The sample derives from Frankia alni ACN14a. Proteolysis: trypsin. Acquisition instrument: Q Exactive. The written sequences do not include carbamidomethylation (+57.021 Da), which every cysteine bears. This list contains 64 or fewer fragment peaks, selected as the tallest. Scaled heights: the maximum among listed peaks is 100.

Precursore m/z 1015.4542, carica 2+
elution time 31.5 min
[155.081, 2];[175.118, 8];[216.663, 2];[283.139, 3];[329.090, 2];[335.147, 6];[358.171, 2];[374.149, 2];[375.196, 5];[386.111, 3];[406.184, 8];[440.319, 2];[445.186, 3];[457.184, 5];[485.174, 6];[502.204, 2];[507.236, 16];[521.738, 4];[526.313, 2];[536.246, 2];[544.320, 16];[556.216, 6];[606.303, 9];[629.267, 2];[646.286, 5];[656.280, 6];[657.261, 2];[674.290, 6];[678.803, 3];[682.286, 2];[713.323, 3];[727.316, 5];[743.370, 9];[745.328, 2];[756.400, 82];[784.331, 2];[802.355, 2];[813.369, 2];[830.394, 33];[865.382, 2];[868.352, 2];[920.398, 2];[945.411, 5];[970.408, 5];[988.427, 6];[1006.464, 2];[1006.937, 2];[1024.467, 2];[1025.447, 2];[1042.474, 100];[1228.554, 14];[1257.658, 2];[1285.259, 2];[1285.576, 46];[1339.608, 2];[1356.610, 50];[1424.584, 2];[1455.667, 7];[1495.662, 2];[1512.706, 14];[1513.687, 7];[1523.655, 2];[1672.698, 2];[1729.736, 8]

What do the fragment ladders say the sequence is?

A precursor at m/z 1015.4542 with charge 2+ means a neutral mass of 2028.894 Da.

y series, read from the C-terminus, beginning at water plus a proton (19.018):
y1 175.118: +156.100 = R
y2 335.147: +160.029 = C(+57.02)
y3 406.184: +71.037 = A
y4 507.236: +101.052 = T
y5 606.303: +99.067 = V
y6 743.370: +137.067 = H
y7 830.394: +87.024 = S
y8 945.411: +115.017 = D
y9 1042.474: +97.063 = P
y10 1228.554: +186.080 = W
y11 1285.576: +57.022 = G
y12 1356.610: +71.034 = A
y13 1455.667: +99.057 = V
y14 1512.706: +57.039 = G
Interval from the last y ion to the full peptide (MH+): 517.20 = a gap of unknown composition

The b-ion series, read from the N-terminus, with a start of 1.007 (one proton):
b? 358.171: +357.164 = a gap of unknown composition
b? 674.290: +316.119 = maybe C(+57.02) + R; order not shown
b? 745.328: +71.038 = A
b? 802.355: +57.027 = G
b? 988.427: +186.072 = W
b? 1424.584: +436.157 = a gap of unknown composition
b? 1523.655: +99.071 = V

Given the precursor mass, the b ion at 358.171 and the y ion at 1512.706 break bonds that are 160.03 apart: C(+57.02)

What the steps support is [357.164 Da]CGVAGWPDSHVTACR; they leave the rest open.

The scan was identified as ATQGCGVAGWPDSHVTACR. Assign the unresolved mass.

ATQG accounts for the 357.164 gap (calc. 357.165).
Peptide mass: 2028.889 Da (calculated).

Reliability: almost certain, 99%
Annotated peaks: 155.081 [b2-18], 175.118 [y1], 283.139 [b3-18], 335.147 [y2], 358.171 [b4], 374.149 [GCGV internal], 406.184 [y3], 507.236 [y4], 521.738 [y9^2], 536.246 [PDSHV internal], 606.303 [y5], 656.280 [b7-18], 657.261 [b7-17], 674.290 [b7], 678.803 [y12^2], 727.316 [b8-18], 743.370 [y6], 745.328 [b8], 784.331 [b9-18], 802.355 [b9], 813.369 [y7-17], 830.394 [y7], 865.382 [y16^2], 920.398 [y17-18^2], 945.411 [y8], 970.408 [b10-18], 988.427 [b10], 1006.464 [precursor-18^2], 1006.937 [precursor-17^2], 1024.467 [y9-18], 1025.447 [y9-17], 1042.474 [y9], 1228.554 [y10], 1285.576 [y11], 1339.608 [y12-17], 1356.610 [y12], 1424.584 [b14], 1455.667 [y13], 1495.662 [y14-17], 1512.706 [y14], 1523.655 [b15], 1729.736 [y16]